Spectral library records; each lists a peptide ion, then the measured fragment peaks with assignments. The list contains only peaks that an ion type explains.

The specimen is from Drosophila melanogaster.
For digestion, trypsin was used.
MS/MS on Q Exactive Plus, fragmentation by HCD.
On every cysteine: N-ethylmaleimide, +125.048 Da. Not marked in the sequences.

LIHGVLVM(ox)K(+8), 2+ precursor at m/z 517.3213
72.082[15] V immonium
86.097[85] L/I immonium
110.072[37] H immonium
137.117[28] y1-H2O
155.127[30] y1
199.181[36] a2
227.176[9] b2
302.163[10] y2
364.235[14] b3
372.237[41] y7-CH4SO++
404.236[100] y7++
460.778[9] y8++
485.322[15] precursor-CH4SO++
606.407[9] y6-CH4SO
670.406[20] y6
743.467[7] y7-CH4SO
807.464[18] y7
P(correct): 99%

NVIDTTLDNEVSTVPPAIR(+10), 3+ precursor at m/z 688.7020
169.097[4] internal-PA
173.129[3] internal-TV-CO
185.128[5] y1
186.124[30] a2
201.124[3] internal-TV
214.119[22] b2
215.139[2] internal-TL
216.098[3] internal-NE-CO
244.093[3] internal-NE
282.181[12] y5++
327.203[7] b3
359.120[2] internal-DNE
466.302[6] y4
543.277[4] b5
563.355[100] y5
626.315[3] b6-H2O
644.326[2] b6
662.423[10] y6
739.401[2] b7-H2O
757.413[2] b7
763.470[9] y7
850.503[36] y8
872.441[3] b8
949.572[7] y9
986.480[2] b9
1097.512[2] b10-H2O
1098.496[2] b10-NH3
1115.523[12] b10
P(correct): 99%

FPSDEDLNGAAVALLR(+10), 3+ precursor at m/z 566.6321
120.081[50] F immonium
143.118[30] internal-AV-CO
171.113[16] internal-AV
185.128[32] y1
199.181[17] internal-LL-CO
201.124[11] internal-DL-CO
227.176[7] internal-LL
228.135[6] internal-LN
229.119[6] internal-DL
242.150[7] internal-AAV
291.204[7] y5++
298.212[12] y2
411.296[29] y3
482.333[100] y4
544.190[7] internal-PSDED
581.402[62] y5
652.439[71] y6
673.246[6] b6-H2O
691.258[24] b6
723.476[8] y7
780.498[15] y8
804.341[12] b7
957.393[8] b9-H2O
958.382[9] b9-NH3
975.405[17] b9
1029.419[9] b10-NH3
1100.457[6] b11-NH3
1117.484[9] b11
P(correct): 99%